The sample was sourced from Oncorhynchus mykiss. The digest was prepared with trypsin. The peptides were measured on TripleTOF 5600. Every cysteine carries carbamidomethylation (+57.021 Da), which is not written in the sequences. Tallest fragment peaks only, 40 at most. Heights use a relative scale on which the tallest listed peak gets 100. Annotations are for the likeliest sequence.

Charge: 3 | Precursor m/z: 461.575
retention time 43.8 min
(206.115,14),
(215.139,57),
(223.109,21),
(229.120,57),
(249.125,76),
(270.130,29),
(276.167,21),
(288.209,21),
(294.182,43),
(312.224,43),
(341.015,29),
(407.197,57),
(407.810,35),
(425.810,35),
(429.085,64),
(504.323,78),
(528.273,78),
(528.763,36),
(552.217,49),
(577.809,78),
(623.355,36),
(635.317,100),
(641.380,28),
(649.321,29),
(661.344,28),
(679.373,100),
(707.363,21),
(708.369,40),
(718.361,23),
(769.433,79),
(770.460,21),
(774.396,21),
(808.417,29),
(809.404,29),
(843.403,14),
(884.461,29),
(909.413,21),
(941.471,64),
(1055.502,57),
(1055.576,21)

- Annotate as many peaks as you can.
  294.18 [y2 +FK]; 504.32 [y4 +PL]; 641.38 [y5 +H]; 769.43 [y7 +GA]; 884.46 [y8 +D]; 941.47 [y9 +G]; 528.27 [y10^2+ +N]; 577.81 [y11^2+ +V]; 635.32 [y12^2+ +D]; 229.12 [b2 +ID]

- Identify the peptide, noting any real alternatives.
  IDVNGDGAHPLFK (99%)

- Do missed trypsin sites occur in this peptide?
  Missed cleavages: none.

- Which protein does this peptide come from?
  Glutathione peroxidase 4b (A0ACD6B702), residues 127 to 139 (other genes whose proteins hold it: 2).

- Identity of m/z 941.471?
  The ion at m/z 941.471 is y9, corresponding to the last 9 residues (GDGAHPLFK), charge 1+.